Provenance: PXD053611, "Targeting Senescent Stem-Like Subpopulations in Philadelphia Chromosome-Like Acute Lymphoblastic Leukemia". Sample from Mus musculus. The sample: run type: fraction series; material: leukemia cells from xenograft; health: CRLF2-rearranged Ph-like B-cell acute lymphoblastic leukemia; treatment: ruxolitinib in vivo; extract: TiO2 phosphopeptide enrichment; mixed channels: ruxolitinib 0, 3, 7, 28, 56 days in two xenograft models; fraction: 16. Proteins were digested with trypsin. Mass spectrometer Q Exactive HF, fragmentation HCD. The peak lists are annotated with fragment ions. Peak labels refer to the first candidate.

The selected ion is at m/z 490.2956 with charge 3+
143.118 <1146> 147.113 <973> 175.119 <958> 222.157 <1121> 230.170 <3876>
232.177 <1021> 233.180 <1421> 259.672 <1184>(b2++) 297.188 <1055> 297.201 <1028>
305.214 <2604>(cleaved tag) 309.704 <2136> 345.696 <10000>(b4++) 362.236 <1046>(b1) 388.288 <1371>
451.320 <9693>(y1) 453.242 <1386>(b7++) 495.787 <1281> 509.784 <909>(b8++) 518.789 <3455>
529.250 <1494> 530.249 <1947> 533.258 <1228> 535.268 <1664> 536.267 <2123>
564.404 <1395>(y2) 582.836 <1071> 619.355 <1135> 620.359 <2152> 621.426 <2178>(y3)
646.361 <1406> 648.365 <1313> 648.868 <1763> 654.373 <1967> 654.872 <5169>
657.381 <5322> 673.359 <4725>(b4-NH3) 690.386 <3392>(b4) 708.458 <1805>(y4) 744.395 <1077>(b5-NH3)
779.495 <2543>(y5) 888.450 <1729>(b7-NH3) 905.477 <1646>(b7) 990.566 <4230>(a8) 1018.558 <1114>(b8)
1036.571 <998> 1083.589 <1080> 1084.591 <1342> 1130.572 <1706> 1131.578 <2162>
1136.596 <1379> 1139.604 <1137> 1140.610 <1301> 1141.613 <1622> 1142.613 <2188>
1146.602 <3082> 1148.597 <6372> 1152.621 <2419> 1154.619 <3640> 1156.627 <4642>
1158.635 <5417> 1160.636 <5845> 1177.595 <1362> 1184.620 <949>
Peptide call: [+304.2071]-GRGDASGLK[+304.2071]
Estimated probability: 0.99
Other contenders: none in contention
Molecular formula: C50[13C]14H111N15[15N]4O19
Monoisotopic mass: 1467.8655 Da
Precursor neutral mass: 1467.865 Da
Stretches of unproven order: G3-D4